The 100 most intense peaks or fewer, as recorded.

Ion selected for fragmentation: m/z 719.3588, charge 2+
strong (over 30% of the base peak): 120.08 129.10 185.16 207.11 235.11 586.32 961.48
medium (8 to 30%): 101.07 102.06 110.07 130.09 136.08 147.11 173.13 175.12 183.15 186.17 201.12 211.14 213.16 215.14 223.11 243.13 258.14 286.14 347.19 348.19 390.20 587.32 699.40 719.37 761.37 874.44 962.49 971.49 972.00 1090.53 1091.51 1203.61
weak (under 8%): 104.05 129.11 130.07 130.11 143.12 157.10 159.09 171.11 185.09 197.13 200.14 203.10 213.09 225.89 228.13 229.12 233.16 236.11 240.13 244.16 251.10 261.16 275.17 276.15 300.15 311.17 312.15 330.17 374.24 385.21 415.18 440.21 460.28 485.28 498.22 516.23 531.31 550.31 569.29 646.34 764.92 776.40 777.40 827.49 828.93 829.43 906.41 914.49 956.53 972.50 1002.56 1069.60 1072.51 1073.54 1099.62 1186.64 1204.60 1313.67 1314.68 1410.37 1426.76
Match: SFLESIDDALAEK, almost certain
Modifications: none
Precursor error: -0.3 ppm
Bond coverage: 11 of 12
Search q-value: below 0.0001
Protein: TGF-beta-activated kinase 1 and MAP3K7-binding protein 1 (TAB1, Q15750)
Organism: Homo sapiens
Residues the ladder does not order: S1-F2
Assignments:
y(1)-H2O 129.10
a(2) 207.11
b(2) 235.11
Imm-F 120.08
y(9) 961.48
y(10) 1090.53
y(1) 147.11
y(7) 761.37
b(3) 348.19
y(11) 1203.61
y(1)-NH3 130.09
y(9) M+1 962.49
y(2)-H2O 258.14
y(3) 347.19
y(8) 874.44
Imm-E 102.06
b(10) 1091.51
y(10)-H2O 1072.51
y(5) 531.31
y(2) 276.15
internal IDDA 415.18
y(3)-NH3 330.17
b(2) M+1 236.11
y(4) 460.28
y(6) 646.34
Looks chimeric with: VIDGLETLDELEKLPVNEK, 3+, precursor 718.72. Ions: b(2) 213.16, b(4) 385.21, y(3) 390.20, y(5) 586.32, y(6) 699.40

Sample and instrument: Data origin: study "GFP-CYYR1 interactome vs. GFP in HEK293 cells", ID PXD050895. Sample: Homo sapiens. The sample: strain: HEK293; material: cell lysate; extract: GFP-Trap affinity pull-down. The enzyme used for digestion was trypsin. Fragmentation by HCD; spectra measured on Q Exactive HF-X.